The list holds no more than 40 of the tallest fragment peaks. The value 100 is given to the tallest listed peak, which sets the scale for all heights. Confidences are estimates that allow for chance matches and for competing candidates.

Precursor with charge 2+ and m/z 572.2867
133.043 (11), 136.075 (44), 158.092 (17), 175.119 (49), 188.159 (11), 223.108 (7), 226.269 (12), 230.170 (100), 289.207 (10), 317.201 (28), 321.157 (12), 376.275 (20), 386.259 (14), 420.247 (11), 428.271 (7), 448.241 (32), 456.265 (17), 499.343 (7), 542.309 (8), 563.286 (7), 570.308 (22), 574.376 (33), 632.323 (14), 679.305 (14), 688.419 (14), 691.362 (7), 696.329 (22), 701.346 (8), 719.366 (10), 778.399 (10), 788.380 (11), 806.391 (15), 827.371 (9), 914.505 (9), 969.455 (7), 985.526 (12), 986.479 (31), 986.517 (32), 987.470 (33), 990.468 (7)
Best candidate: [TMT6plex]-SMPSSSYR
Estimated confidence: 0.99
Molecular formula: C45[13C]4H79N12[15N]O16S
Precursor error: -0.4 ppm
Explained intensity: 56%
Neutral mass: 1142.559 Da
Residues the ladder does not order: P3-S4
Explained peaks: 230.170 intact tag, 175.119 y1, 136.075 immonium Y, 448.241 b2, 317.201 b1, 696.329 y6, 158.092 y1-NH3, 806.391 b6, 632.323 b4, 679.305 y6-NH3, 321.157 y2-NH3, 420.247 a2, 788.380 b6-H2O, 289.207 a1, 778.399 a6, 827.371 y7, 701.346 b5-H2O, 563.286 precursor-H2O^2+, 969.455 b7

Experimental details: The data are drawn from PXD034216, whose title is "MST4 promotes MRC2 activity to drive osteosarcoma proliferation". Material from Homo sapiens was analysed. Proteins were digested with trypsin. The mass spectrometer used was Orbitrap Fusion, with HCD as the fragmentation method.